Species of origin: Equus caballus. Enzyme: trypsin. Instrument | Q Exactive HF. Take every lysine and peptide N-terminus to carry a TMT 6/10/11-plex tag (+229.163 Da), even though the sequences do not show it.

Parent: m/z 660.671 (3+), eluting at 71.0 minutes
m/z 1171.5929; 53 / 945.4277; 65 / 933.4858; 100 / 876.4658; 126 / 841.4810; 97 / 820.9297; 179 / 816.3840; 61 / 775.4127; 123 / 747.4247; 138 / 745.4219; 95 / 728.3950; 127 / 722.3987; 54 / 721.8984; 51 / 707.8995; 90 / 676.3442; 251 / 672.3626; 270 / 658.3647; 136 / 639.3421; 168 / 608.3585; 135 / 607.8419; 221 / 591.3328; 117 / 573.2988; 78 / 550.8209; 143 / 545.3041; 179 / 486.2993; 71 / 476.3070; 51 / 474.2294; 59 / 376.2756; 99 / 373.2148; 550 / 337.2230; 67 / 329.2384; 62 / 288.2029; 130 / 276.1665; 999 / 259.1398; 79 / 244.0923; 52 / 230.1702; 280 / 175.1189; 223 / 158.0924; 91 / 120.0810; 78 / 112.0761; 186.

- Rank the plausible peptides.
  IRMDILENEVM(ox)DTR - very high, 99%

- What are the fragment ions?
  276.1665,y2
373.2148,b4++
230.1702,cleaved tag
672.3626,b9++
175.1189,y1
607.8419,b8++
639.3421,parent-CH4SO+++
550.8209,b7++
728.3950,b4-NH3
841.4810,b5-NH3
745.4219,b4
158.0924,y1-NH3
259.1398,y2-NH3
573.2988,y5-CH4SO
486.2993,b6++
945.4277,y8-CH4SO
816.3840,y7-CH4SO
474.2294,y4-CH4SO
722.3987,b10++ M+1
1171.5929,y10-CH4SO
244.0923,int. EN
721.8984,b10++

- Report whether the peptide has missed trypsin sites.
  1 skipped, after R2.

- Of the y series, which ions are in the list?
  y1 and y2.

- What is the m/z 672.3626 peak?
  What appears at m/z 672.3626 is b9++, namely the first 9 residues (IRMDILENE), charge 2+.